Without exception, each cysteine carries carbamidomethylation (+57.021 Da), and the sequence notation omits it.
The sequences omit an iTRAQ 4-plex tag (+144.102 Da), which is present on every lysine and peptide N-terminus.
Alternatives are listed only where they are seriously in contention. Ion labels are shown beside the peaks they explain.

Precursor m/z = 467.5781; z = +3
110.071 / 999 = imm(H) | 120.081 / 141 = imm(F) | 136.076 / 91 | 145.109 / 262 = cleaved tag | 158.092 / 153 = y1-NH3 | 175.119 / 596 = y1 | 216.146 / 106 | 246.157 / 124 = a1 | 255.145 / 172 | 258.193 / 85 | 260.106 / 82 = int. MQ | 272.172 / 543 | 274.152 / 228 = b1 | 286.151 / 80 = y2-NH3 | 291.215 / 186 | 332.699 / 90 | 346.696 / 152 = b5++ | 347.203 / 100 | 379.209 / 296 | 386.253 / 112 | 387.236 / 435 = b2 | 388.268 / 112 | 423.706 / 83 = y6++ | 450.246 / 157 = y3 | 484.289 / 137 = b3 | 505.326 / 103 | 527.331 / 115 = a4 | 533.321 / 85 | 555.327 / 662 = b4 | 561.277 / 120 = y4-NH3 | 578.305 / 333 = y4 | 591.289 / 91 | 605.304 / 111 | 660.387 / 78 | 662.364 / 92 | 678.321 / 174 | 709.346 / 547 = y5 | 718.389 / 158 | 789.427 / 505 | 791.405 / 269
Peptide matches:
* ELPAHMQFQR, confident, 99%
Modifications: only the fixed ones; Elemental formula: C59[13C]3H97N18[15N]O16S; Share of listed intensity explained: 60%; Source protein: Cilia- and flagella-associated protein 44 (Cfap44, E9Q5M6); Measured neutral mass: 1399.712 Da; Order not shown by the fragments: F8-Q9

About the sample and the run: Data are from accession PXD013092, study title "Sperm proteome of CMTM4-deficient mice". The sample was sourced from Mus musculus. Conditions of this sample: material: sperm; itraq mix: Cmtm4 knockout and wild type. Proteins were cut into peptides with trypsin. The mass spectrometer was Q Exactive.